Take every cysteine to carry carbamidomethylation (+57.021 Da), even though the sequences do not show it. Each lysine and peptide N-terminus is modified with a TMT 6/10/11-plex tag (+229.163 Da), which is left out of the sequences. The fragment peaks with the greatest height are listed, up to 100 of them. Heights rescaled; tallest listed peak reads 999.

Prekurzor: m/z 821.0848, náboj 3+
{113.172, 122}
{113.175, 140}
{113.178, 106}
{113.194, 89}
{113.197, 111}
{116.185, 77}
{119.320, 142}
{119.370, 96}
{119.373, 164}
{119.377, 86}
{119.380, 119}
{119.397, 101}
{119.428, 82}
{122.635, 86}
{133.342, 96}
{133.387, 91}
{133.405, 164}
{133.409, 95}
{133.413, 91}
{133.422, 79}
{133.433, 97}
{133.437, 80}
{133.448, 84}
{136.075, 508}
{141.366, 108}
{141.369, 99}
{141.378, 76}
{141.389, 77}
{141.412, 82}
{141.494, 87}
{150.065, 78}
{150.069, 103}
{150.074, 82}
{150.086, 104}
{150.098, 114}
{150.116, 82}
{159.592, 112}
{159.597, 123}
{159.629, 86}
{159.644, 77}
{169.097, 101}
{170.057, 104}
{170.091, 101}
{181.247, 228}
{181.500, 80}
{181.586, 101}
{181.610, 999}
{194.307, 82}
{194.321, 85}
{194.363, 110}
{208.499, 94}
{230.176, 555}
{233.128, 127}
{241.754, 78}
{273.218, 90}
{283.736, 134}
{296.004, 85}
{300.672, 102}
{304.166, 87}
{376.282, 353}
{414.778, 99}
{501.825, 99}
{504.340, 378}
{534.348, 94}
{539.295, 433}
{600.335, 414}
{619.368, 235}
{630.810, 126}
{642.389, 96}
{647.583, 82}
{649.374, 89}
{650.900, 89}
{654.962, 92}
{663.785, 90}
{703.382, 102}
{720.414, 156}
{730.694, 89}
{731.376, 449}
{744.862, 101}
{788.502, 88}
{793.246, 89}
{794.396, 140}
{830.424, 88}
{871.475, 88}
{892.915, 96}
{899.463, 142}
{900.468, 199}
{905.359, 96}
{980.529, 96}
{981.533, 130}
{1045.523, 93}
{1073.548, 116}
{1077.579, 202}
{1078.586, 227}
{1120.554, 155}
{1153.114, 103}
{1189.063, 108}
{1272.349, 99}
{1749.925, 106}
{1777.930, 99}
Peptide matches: {"AQGNMPAYGYTPPYTDGAK isolated at M+1": "90%"}
Intensity explained: 31%; Observed mass: 2460.233 Da (M+1 peak)
Ions assigned:
  136.08 immonium Y
  273.22 a1
  376.28 y1
  504.34 y3
  539.30 y8²⁺
  600.34 b4
  619.37 y4
  703.38 y5-NH3
  720.41 y5
  731.38 b5
  871.48 a7
  899.46 b7
  900.47 b7 M+1
  980.53 y7
  981.53 y7 M+1
  1045.52 b8-NH3
  1077.58 y8
  1078.59 y8 M+1

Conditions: The sample was obtained from Escherichia coli. Experimental condition: strain: DH5-alpha; material: cell lysate digest; medium: LB broth. Proteins were cut into peptides with trypsin. Fragmentation by HCD; spectra measured on Orbitrap Fusion.